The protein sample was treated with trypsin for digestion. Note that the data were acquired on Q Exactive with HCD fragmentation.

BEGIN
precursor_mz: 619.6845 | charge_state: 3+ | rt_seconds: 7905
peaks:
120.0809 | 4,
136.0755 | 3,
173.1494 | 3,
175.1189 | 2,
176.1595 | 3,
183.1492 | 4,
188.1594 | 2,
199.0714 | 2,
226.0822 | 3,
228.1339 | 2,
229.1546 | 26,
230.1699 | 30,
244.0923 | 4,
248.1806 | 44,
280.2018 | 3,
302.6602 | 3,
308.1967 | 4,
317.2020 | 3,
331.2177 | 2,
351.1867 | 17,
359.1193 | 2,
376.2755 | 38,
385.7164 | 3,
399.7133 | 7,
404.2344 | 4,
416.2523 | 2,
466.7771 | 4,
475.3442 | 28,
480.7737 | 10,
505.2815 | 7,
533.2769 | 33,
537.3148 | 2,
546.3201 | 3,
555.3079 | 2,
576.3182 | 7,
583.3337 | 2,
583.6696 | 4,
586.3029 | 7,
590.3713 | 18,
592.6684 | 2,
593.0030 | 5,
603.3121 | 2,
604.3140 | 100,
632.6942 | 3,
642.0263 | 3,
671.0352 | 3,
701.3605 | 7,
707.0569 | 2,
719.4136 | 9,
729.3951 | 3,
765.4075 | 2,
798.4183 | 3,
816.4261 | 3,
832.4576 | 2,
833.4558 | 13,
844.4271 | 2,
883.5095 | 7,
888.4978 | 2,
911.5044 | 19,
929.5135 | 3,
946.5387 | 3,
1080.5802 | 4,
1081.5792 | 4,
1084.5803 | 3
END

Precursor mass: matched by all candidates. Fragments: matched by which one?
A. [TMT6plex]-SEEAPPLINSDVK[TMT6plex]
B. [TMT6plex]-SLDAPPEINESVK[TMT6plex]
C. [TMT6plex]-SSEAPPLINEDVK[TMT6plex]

Result: C, [TMT6plex]-SSEAPPLINEDVK[TMT6plex]. Matched b and y ions stand at 4 for A, 3 for B and 13 for C.

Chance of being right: 99%
Interpreted peaks: internal NE-H2O = 226.0822; internal IN = 228.1339; cleaved tag = 230.1699; internal NE = 244.0923; internal PPL = 308.1967; b1+ = 317.2020; internal NED = 359.1193; y1+ = 376.2755; b2+ = 404.2344; y2+ = 475.3442; a3+ = 505.2815; b3+ = 533.2769; a4+ = 576.3182; b4-H2O+ = 586.3029; y3+ = 590.3713; b4+ = 604.3140; b5+ = 701.3605; y4+ = 719.4136; b6+ = 798.4183; y5-NH3+ = 816.4261; y5+ = 833.4558; a7+ = 883.5095; b7+ = 911.5044; y6-NH3+ = 929.5135; y6+ = 946.5387